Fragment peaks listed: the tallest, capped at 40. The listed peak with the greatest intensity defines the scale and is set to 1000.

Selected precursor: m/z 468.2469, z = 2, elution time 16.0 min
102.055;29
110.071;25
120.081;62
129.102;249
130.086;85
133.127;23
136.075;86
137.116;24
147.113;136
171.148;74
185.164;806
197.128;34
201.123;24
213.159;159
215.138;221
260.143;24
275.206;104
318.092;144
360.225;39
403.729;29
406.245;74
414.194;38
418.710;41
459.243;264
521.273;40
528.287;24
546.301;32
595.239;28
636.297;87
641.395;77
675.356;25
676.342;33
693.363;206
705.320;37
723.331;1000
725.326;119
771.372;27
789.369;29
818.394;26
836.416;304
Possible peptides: {"VLSDDMKK": "99%"}
PTMs: none
Theoretical neutral mass: 934.4794 Da
Precursor error: -0.1 ppm
Explained intensity: 75%
Cleavages seen: 7 of 7
Species: Homo sapiens
Precursor neutral mass: 934.479 Da
Stretches of unproven order: none
Interpreted peaks:
102.055;29 "unknown"
110.071;25 "unknown"
120.081;62 "unknown"
129.102;249 "y1-H2O+"
130.086;85 "y1-NH3+"
133.127;23 "unknown"
136.075;86 "unknown"
137.116;24 "unknown"
147.113;136 "y1+"
171.148;74 "unknown"
185.164;806 "a2+"
197.128;34 "unknown"
201.123;24 "internal LS"
213.159;159 "b2+"
215.138;221 "unknown"
260.143;24 "internal MK"
275.206;104 "y2+"
318.092;144 "internal SDD"
360.225;39 "unknown"
403.729;29 "unknown"
406.245;74 "y3+"
414.194;38 "unknown"
418.710;41 "y7++"
459.243;264 "p-H2O++"
521.273;40 "y4+"
528.287;24 "unknown"
546.301;32 "unknown"
595.239;28 "unknown"
636.297;87 "y5+"
641.395;77 "unknown"
675.356;25 "unknown"
676.342;33 "unknown"
693.363;206 "unknown"
705.320;37 "y6-H2O+"
723.331;1000 "y6+"
725.326;119 "unknown"
771.372;27 "b7-H2O+"
789.369;29 "b7+"
818.394;26 "y7-H2O+"
836.416;304 "y7+"

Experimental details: The analysed material came from Homo sapiens. Sample details: extract: whole proteome; method: triplex SILAC (light/medium/heavy), basic reversed-phase fractionation, Q Exactive; silac mix: light lenalidomide 1 uM, medium lenalidomide 10 uM, heavy DMSO; fraction: 13. Proteolysis: trypsin. How were the ions fragmented? By HCD.